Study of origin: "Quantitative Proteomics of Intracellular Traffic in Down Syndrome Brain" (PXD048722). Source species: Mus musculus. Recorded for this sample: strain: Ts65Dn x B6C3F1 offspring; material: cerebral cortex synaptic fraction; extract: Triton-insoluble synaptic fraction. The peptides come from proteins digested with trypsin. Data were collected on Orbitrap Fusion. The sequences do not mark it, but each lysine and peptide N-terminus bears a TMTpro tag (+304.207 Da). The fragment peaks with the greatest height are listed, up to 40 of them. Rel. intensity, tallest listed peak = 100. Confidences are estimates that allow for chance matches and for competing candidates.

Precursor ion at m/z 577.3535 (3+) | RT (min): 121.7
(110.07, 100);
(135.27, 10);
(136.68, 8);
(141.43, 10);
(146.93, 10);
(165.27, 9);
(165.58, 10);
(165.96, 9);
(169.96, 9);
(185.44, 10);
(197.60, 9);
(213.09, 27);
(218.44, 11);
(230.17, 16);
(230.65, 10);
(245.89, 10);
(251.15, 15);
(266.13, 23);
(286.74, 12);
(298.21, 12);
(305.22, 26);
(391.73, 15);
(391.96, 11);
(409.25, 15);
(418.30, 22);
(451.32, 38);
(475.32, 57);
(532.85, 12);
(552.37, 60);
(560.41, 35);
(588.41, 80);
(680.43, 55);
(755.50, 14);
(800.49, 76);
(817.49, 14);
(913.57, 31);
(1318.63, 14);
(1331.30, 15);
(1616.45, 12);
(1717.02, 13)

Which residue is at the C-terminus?
That is lysine (K).

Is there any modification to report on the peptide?
No modification to report.

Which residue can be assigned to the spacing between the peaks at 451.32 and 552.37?
Taking the difference yields 101.05, in agreement with threonine (T), residue mass 101.05.

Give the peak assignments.
imm(H) (110.07), int. PD (213.09), int. LH (251.15), int. HQ (266.13), cleaved tag (305.22), y4++ (409.25), b1 (418.30), y1 (451.32), b2 (475.32), y2 (552.37), a3 (560.41), b3 (588.41), y3 (680.43), b5 (800.49), y4 (817.49), b6 (913.57)

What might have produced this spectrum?
IGIPDLHQTK (0.99)